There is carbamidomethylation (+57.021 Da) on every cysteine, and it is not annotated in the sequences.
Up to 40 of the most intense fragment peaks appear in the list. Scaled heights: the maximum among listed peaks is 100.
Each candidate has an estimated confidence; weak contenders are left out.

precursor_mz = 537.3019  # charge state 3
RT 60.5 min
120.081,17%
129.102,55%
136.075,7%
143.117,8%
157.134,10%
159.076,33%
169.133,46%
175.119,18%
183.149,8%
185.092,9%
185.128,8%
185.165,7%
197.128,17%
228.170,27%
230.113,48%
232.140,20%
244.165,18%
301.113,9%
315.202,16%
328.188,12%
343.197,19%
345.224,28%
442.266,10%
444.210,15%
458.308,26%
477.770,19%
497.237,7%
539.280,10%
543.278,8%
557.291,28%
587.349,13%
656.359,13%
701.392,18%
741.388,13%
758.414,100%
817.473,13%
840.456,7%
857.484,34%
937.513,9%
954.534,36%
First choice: TGAIVDVPVGNELLGR
Estimated probability: 99%
Modified residues: none
Formula: C70H120N20O23
Precursor error: +0.2 ppm
Share of listed intensity explained: 77%
Neutral mass: 1608.884 Da
Assigned peaks:
157.134: int(AI-CO)
159.076: b(2)
169.133: int(VP-CO)
175.119: y(1)
185.128: int(AI)
197.128: int(VP)
230.113: b(3)
232.140: y(2)
301.113: int(GNE)
315.202: a(4)
328.188: int(IVD)
343.197: b(4)
345.224: y(3)
442.266: b(5)
458.308: y(4)
477.770: y(9)++
497.237: int(PVGNE)
539.280: b(6)-H2O
557.291: b(6)
587.349: y(5)
656.359: b(7)
701.392: y(6)
741.388: y(7)-NH3
758.414: y(7)
840.456: y(8)-NH3
857.484: y(8)
937.513: y(9)-NH3
954.534: y(9)

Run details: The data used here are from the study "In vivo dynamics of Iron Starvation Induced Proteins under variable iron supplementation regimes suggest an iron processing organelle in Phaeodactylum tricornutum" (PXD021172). Species sampled: Phaeodactylum tricornutum. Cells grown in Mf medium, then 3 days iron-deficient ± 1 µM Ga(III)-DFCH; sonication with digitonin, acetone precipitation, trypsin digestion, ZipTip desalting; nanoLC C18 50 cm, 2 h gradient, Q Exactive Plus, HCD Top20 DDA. Recorded for this sample: material: cells. Digested with trypsin. What were the spectra measured on? Q Exactive Plus.